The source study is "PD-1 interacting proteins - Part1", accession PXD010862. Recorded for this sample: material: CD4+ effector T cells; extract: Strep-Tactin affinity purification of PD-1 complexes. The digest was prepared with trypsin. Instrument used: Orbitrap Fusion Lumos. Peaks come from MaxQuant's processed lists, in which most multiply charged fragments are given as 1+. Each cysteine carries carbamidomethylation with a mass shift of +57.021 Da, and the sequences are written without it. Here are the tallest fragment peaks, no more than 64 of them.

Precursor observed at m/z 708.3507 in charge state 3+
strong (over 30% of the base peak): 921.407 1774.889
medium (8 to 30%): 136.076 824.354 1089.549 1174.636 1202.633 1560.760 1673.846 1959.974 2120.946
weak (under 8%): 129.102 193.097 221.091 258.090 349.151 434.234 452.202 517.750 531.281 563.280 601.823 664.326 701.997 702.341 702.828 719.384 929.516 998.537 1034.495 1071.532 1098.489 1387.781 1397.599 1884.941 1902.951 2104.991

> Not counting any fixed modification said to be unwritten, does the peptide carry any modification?
The answer is no.

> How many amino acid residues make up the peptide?
The peptide is 18 residues long.

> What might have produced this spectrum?
YGQTLRPICLPCTEGTTR
Match confidence: 99%

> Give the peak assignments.
136.08  immonium Y
193.10  a2
221.09  b2
258.09  internal-PC
349.15  b3
434.23  y4
452.20  y8-H2O(2+)
517.75  y9(2+)
563.28  b5
601.82  b10(2+)
664.33  y6
702.34  precursor-H2O(3+)
702.83  y12(2+)
719.38  b6
824.35  y7
921.41  y8
929.52  b8
1034.50  y9
1071.53  b9-H2O
1089.55  b9
1174.64  a10
1202.63  b10
1560.76  b13
1673.85  y14
1774.89  y15
1884.94  y16-H2O
1902.95  y16
1959.97  y17